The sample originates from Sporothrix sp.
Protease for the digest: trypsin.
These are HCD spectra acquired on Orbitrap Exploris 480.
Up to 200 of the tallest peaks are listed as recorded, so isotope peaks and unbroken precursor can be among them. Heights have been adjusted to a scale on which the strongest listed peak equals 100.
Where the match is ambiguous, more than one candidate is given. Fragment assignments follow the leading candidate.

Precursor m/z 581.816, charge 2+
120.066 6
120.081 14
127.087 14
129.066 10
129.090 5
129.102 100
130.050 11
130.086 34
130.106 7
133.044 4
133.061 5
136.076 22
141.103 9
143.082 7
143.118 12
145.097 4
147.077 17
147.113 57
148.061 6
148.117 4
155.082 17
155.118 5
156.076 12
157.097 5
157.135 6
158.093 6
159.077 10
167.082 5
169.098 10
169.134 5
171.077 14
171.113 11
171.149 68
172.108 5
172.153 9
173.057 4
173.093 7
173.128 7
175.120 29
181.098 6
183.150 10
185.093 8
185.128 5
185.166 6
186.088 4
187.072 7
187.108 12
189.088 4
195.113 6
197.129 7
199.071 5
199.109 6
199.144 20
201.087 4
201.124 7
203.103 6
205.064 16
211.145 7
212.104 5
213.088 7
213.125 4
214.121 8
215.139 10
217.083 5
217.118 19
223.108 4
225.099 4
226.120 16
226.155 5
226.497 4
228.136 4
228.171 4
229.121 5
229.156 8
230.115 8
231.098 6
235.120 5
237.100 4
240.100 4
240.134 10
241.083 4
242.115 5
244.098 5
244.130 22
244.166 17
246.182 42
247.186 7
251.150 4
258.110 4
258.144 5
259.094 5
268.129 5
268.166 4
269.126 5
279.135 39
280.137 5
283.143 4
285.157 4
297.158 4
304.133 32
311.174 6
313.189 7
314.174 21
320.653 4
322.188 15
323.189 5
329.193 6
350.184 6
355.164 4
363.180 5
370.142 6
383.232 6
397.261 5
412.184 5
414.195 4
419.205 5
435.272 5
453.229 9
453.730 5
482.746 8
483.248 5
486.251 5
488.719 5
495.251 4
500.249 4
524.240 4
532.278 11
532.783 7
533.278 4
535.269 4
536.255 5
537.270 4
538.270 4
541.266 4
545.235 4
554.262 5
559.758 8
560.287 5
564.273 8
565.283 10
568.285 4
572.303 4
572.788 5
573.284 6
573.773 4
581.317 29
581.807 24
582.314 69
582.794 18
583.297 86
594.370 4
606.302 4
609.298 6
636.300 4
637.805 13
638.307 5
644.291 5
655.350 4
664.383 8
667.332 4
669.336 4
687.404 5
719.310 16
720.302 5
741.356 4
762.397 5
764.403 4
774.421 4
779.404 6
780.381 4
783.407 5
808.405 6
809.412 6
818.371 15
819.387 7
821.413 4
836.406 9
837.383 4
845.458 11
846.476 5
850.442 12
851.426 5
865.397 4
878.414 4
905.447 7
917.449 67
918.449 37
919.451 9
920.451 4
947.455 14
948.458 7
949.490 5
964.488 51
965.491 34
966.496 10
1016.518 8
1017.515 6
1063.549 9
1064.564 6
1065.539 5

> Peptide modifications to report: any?
None to report.

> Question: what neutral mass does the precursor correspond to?
1161.617 Da [(m/z − 1.00728) × 2].

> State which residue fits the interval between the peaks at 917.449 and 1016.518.
The distance between the peaks is 99.069, which fits the residue mass of valine (V), 99.068.

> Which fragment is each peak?
129.102: y1-H2O
171.149: a2
917.449: b8
147.113: y1
964.488: y8
246.182: y2
918.449: b8 13C
130.086: y1-NH3
965.491: y8 13C
199.144: b2
120.081: imm F
947.455: y8-NH3
850.442: y7
532.278: y9 2+
966.496: y8 13C2
1063.549: y9
172.153: a2 13C
919.451: b8 13C2
229.156: y2-NH3
664.383: y5
482.746: y8 2+
1016.518: b9
948.458: y8-NH3 13C
313.189: b3
532.783: y9 2+ 13C
247.186: y2 13C
130.106: y1-H2O 13C
1017.515: b9 13C
779.404: y6
483.248: y8 2+ 13C
419.205: int. DRF
228.171: y2-H2O
920.451: b8 13C3
500.249: b9-NH3 2+
285.157: int. VNA
655.350: b6
148.117: y1 13C

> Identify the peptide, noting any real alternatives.
#1 VVNADRFDVK, probability 99%

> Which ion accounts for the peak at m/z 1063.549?
mz=1063.549; ion=y9; description=the last 9 residues (VNADRFDVK), charge 1+

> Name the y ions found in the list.
y1, y2, y5, y6, y7, y8 and y9.

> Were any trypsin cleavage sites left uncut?
n = 1; after R6.